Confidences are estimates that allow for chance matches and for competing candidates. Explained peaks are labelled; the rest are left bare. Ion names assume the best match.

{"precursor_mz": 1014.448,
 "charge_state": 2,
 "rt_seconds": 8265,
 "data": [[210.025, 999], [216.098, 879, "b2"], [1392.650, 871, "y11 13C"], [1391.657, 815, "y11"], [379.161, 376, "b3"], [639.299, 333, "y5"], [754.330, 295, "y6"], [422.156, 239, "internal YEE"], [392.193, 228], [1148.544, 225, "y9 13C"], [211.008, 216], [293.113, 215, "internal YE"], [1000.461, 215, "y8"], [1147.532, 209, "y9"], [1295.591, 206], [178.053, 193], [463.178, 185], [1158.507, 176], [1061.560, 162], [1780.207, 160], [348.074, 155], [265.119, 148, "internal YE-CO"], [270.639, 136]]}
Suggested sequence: TNYEEPFFFVDFEESK (very likely, 90%)
Modifications: none
Elemental formula: C96H126N18O31
Calculated mass: 2026.8836 Da
Share of listed intensity explained: 63%
Backbone bonds with an ion: 7 of 15
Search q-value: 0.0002
Observed mass: 2026.881 Da

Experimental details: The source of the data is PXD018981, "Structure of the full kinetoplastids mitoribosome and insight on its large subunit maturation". Species in the dataset: Leishmania tarentolae and Trypanosoma cruzi cruzi. Digestion of the proteins employed trypsin. Spectrometer: Q Exactive.